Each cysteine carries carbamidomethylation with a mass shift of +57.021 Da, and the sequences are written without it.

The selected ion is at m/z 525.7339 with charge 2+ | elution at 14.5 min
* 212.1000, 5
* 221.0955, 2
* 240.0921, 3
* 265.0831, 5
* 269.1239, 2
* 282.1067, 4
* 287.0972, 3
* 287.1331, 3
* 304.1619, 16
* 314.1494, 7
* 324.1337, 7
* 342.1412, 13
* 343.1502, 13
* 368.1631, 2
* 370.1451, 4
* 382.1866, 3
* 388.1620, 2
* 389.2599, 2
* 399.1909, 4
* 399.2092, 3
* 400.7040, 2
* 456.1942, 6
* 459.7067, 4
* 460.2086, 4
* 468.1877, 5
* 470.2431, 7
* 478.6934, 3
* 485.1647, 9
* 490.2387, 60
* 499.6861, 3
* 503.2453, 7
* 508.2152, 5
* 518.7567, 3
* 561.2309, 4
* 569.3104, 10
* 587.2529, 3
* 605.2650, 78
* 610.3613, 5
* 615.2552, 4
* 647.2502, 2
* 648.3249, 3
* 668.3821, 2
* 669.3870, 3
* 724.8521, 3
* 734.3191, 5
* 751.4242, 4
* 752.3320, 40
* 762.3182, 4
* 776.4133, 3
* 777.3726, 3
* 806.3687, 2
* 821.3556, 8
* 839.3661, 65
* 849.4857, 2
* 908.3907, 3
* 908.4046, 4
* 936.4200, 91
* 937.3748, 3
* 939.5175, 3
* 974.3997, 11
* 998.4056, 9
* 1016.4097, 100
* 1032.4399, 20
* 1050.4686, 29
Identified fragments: 304.16 is y2, 490.24 is y3, 605.27 is y4, 752.33 is y5, 839.37 is y6, 936.42 is y7, 212.10 is b2, 561.23 is b5, 287.13 is y2-NH3, 587.25 is y4-H2O, 734.32 is y5-H2O, 368.16 is y5-NH3++, 821.36 is y6-H2O, 459.71 is y7-H2O++, 282.11 is b3-NH3, 460.21 is y7-H2O++ M+1
Call: NPSFDWER - 99%
Mods: none | Formula: C47H63N13O15 | Theoretical neutral mass: 1049.4567 Da | Precursor error: -3.2 ppm | Bond coverage: 6 of 7 | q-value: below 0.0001 | Source protein: Vacuolar protein sorting-associated protein 16 (VPS16, Q03308) | Species: Saccharomyces cerevisiae | Measured neutral mass: 1049.453 Da | Order not fixed by the main ion series: E7-R8
Another precursor seems to contribute: KLDGSFEMVVAHSR (3+, m/z 525.94): 399.21 is y3, 470.24 is y4, 569.31 is y5, 668.38 is y6, 777.37 is b7

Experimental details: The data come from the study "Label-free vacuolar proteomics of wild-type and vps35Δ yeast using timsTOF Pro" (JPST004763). This sample is of Saccharomyces cerevisiae origin. Proteolysis was carried out with trypsin. The instrument used was timsTOF Pro.